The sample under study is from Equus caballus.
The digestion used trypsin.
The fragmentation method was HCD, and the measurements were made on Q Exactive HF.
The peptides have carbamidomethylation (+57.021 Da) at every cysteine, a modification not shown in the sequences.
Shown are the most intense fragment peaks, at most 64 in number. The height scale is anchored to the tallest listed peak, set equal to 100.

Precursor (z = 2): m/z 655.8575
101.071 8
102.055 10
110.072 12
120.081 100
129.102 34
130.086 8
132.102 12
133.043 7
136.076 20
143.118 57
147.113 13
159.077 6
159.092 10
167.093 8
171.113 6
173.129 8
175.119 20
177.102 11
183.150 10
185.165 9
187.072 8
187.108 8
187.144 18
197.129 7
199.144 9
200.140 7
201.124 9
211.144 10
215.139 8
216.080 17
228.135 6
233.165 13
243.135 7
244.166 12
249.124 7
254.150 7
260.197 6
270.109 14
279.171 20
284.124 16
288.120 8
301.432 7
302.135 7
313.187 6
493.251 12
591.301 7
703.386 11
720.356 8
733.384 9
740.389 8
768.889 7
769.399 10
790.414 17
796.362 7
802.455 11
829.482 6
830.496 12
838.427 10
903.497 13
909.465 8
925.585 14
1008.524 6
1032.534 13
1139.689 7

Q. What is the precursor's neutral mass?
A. Neutral mass: 1309.700 Da; formula: (m/z − 1.00728) × 2.

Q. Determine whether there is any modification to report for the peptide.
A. No.

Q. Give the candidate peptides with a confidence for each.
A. VGGVKYEGIEFI
ID confidence: 0.90

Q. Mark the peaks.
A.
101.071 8 unknown
102.055 10 imm. E
110.072 12 unknown
120.081 100 imm. F
129.102 34 a2
130.086 8 unknown
132.102 12 y1
133.043 7 unknown
136.076 20 imm. Y
143.118 57 unknown
147.113 13 unknown
159.077 6 unknown
159.092 10 unknown
167.093 8 unknown
171.113 6 unknown
173.129 8 unknown
175.119 20 unknown
177.102 11 unknown
183.150 10 unknown
185.165 9 unknown
187.072 8 unknown
187.108 8 unknown
187.144 18 unknown
197.129 7 unknown
199.144 9 unknown
200.140 7 unknown
201.124 9 unknown
211.144 10 unknown
215.139 8 unknown
216.080 17 unknown
228.135 6 unknown
233.165 13 unknown
243.135 7 unknown
244.166 12 unknown
249.124 7 unknown
254.150 7 unknown
260.197 6 unknown
270.109 14 unknown
279.171 20 y2
284.124 16 unknown
288.120 8 unknown
301.432 7 unknown
302.135 7 unknown
313.187 6 b4
493.251 12 unknown
591.301 7 unknown
703.386 11 unknown
720.356 8 unknown
733.384 9 b7
740.389 8 unknown
768.889 7 unknown
769.399 10 unknown
790.414 17 b8
796.362 7 unknown
802.455 11 unknown
829.482 6 unknown
830.496 12 unknown
838.427 10 unknown
903.497 13 b9
909.465 8 unknown
925.585 14 unknown
1008.524 6 unknown
1032.534 13 b10
1139.689 7 unknown

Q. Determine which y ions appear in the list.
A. y1 and y2.

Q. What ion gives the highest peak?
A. The signal at m/z 120.081 is annotated imm. F: the immonium ion of phenylalanine.